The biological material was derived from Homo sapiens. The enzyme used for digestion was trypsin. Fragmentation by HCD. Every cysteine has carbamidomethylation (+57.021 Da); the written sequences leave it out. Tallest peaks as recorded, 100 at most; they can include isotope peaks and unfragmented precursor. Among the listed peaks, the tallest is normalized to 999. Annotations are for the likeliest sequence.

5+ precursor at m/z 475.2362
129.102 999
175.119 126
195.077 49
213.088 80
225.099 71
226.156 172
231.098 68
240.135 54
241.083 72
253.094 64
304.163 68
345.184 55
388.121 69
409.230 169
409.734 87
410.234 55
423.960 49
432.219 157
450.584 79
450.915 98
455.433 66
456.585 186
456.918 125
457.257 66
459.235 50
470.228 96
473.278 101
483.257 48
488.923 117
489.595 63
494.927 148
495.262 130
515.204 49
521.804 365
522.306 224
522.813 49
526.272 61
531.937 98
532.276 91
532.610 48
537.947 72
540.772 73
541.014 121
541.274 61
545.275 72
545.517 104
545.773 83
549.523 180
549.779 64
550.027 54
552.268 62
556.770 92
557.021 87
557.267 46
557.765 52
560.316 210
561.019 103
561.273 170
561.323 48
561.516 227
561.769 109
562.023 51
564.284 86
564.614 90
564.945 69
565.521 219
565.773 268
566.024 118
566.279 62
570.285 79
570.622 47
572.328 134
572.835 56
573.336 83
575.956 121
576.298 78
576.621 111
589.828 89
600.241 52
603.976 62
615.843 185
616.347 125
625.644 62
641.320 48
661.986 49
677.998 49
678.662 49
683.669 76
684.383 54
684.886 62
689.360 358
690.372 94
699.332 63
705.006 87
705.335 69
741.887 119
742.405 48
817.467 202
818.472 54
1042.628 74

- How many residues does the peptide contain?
  It has 19 residues.

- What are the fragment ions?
  175.119 [y1], 304.163 [y2], 345.184 [y5(2+)], 409.230 [y6(2+)], 409.734 [y6(2+) iso1], 410.234 [y6(2+) iso2], 432.219 [y3], 456.585 [y11(3+)], 456.918 [y11(3+) iso1], 457.257 [y11(3+) iso2], 473.278 [y7(2+)], 494.927 [y12(3+)], 495.262 [y12(3+) iso1], 521.804 [y8(2+)], 522.306 [y8(2+) iso1], 537.947 [y13(3+)], 560.316 [y4], 561.323 [y4 iso1], 572.328 [y9(2+)], 572.835 [y9(2+) iso1], 575.956 [y14(3+)], 615.843 [y10(2+)], 616.347 [y10(2+) iso1], 689.360 [y5], 741.887 [y12(2+)]

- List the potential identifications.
  IKEEM[+15.9949]NEDHSTPKKEKQER, 98%

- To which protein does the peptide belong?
  Serine/threonine-protein kinase TAO3 (TAOK3, Q9H2K8), residues 563 to 581.

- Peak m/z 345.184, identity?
  The peak at m/z 345.184 belongs to y5(2+), i.e. the last 5 residues (EKQER), charge 2+.

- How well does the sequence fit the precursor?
  Computed m/z 475.2360, giving +0.3 ppm error.